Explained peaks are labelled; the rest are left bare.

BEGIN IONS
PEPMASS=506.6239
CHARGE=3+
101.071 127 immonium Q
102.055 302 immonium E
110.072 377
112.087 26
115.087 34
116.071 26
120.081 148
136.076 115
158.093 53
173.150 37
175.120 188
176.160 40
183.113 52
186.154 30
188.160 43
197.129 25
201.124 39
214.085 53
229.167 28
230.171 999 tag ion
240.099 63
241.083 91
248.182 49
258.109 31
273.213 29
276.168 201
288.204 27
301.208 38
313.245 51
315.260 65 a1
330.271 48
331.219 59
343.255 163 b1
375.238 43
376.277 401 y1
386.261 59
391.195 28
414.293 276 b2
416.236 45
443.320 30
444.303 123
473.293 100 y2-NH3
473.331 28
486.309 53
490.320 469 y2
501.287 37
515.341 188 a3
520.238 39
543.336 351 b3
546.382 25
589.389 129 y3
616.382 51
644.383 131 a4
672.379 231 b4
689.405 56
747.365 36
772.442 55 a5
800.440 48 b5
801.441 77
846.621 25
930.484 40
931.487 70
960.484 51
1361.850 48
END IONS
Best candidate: [TMT6plex]-LAEEQEVNK[TMT6plex]
Confidence: 99%
Runners-up: none close
Chemical formula: C60[13C]8H114N14[15N]2O22; Share of listed intensity explained: 58%; Backbone bonds with an ion: 8 of 8; Precursor neutral mass: 1516.850 Da; Order not shown by the fragments: none

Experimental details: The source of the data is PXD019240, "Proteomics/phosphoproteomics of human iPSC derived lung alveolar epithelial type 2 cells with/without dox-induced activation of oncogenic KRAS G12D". Sample: Homo sapiens. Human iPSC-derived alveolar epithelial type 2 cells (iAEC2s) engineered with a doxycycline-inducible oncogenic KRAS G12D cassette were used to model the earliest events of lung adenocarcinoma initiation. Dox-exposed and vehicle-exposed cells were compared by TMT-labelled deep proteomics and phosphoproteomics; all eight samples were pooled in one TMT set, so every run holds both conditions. The sample: strain: iPSC line with NKX2-1 GFP and SFTPC tdTomato reporters; material: iPSC-derived alveolar epithelial type 2 cells; genotype: doxycycline-inducible KRAS G12D in AAVS1; extract: whole proteome; tmt mix: doxycycline vs vehicle. Proteins were digested with trypsin. Source instrument: Q Exactive HF-X. Note that fragments of known charge are reported as if singly charged.